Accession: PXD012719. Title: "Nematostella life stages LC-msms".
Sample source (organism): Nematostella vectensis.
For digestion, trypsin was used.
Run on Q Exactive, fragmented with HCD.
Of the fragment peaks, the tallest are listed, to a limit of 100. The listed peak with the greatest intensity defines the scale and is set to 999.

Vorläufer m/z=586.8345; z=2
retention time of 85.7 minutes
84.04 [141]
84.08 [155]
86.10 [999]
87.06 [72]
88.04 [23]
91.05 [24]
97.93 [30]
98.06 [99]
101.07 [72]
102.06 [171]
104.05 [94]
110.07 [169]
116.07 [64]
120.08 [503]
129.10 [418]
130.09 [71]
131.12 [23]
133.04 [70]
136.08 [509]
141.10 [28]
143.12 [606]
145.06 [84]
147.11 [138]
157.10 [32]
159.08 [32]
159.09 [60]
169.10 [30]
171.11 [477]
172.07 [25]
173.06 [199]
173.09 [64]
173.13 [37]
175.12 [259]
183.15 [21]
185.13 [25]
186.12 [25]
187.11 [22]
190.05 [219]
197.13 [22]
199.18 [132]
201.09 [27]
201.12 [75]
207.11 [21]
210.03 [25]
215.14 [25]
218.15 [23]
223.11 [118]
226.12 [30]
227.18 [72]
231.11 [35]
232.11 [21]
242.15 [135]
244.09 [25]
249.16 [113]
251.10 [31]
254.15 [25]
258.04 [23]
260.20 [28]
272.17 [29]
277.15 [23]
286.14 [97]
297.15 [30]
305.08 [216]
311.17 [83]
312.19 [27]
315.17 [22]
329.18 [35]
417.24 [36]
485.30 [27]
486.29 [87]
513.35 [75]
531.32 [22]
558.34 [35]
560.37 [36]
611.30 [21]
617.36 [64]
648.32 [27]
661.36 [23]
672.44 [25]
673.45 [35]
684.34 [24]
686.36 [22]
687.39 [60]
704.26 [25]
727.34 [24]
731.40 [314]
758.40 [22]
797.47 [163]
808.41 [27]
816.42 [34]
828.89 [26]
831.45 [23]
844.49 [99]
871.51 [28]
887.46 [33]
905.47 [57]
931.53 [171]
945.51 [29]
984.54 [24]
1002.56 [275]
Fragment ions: y1 = 175.12, y3 = 417.24, y5 = 617.36, y6 = 731.40, y7 = 844.49, y8 = 931.53, y9 = 1002.56, b2 = 171.11, b3 = 242.15, b4 = 329.18, y9-H2O = 984.54, b4-H2O = 311.17, a2 = 143.12, internal-SIN-H2O = 297.15, internal-SIN = 315.17, Imm-E-H2O = 84.04, Imm-L/I = 86.10, Imm-N = 87.06, Imm-E = 102.06
Peptide: AVASINSLLER [almost certain]
Modifications: none | Elemental formula: C50H89N15O17 | Matched intensity: 42% | From protein: E3 ubiquitin-protein ligase UBR4 (NEMVEDRAFT_v1g183554, A7RYW5) | Species: Nematostella vectensis | Measured neutral mass: 1171.654 Da